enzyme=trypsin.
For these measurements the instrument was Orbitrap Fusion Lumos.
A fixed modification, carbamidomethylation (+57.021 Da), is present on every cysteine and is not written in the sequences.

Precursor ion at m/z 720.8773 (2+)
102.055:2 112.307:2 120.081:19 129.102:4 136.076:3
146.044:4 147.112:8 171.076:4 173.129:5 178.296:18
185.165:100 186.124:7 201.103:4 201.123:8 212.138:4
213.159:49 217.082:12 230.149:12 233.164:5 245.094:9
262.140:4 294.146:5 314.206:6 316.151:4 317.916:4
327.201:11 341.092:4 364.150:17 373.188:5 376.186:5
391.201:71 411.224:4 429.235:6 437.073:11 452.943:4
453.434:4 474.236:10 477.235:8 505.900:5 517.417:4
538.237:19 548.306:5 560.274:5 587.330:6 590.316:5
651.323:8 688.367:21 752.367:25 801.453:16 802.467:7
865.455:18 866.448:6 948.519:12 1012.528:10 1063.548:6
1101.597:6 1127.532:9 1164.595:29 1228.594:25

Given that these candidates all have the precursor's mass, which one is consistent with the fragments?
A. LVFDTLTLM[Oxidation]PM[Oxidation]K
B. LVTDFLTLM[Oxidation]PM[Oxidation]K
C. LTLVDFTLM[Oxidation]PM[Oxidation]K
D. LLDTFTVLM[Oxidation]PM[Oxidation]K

The answer is B, LVTDFLTLM[Oxidation]PM[Oxidation]K.

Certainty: 0.99
Ion assignments:
m/z 147.11: y1
m/z 294.15: y2
m/z 391.20: y3
m/z 538.24: y4
m/z 651.32: y5
m/z 752.37: y6
m/z 865.46: y7
m/z 1012.53: y8
m/z 1127.53: y9
m/z 1228.59: y10
m/z 213.16: b2
m/z 314.21: b3
m/z 429.24: b4
m/z 129.10: y1-H2O
m/z 230.15: y2-CH4SO
m/z 327.20: y3-CH4SO
m/z 373.19: y3-H2O
m/z 474.24: y4-CH4SO
m/z 688.37: y6-CH4SO
m/z 801.45: y7-CH4SO
m/z 948.52: y8-CH4SO
m/z 1063.55: y9-CH4SO
m/z 1164.60: y10-CH4SO
m/z 411.22: b4-H2O
m/z 185.17: a2
m/z 173.13: int VT-CO
m/z 201.12: int VT
m/z 217.08: int TD
m/z 245.09: int M[Oxidation]P
m/z 316.15: int VTD
m/z 364.15: int TDF
m/z 376.19: int DFL
m/z 477.24: int TDFL
m/z 120.08: imm. F